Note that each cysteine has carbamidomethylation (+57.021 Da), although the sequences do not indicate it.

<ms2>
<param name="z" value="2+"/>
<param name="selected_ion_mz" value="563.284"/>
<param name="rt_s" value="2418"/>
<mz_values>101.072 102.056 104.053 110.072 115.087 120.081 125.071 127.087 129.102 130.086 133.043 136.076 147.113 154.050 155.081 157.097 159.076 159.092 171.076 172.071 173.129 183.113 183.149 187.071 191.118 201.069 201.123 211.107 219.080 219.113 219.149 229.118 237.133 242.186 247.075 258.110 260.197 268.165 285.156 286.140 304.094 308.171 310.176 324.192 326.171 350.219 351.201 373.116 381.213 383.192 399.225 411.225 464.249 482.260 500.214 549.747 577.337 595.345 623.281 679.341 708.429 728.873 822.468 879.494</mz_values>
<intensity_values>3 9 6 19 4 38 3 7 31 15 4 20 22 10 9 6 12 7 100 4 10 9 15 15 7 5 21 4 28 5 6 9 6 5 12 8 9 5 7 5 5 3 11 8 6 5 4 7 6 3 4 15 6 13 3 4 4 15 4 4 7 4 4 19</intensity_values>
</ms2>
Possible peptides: {"N(deam)MGNILATYK": "high, 99%"}
PTMs: deamidation on N1; Chemical formula: C49H80N12O16S; Theoretical neutral mass: 1124.5536 Da; Share of listed intensity explained: 35%; Bond coverage: 8 of 9; Neutral mass: 1124.553 Da; Residues the ladder does not order: N1-M2
Interpreted peaks: 147.113 y1 +K; 310.176 y2 +Y; 411.225 y3 +T; 482.260 y4 +A; 595.345 y5 +L; 708.429 y6 +I; 822.468 y7 +N; 879.494 y8 +G; 247.075 b2 +N(deam)M; 304.094 b3 +G; 129.102 y1-H2O; 130.086 y1-NH3; 464.249 y4-H2O; 577.337 y5-H2O; 219.080 a2; 285.156 internal GNI; 104.053 immonium M; 136.076 immonium Y

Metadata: Organism(s): Salmo salar. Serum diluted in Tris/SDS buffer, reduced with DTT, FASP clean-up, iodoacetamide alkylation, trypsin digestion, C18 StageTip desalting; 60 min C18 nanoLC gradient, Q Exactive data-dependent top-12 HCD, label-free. Conditions of this sample: material: blood serum. Proteins were cut into peptides with trypsin. Instrument used: Q Exactive. Fragmentation used: HCD.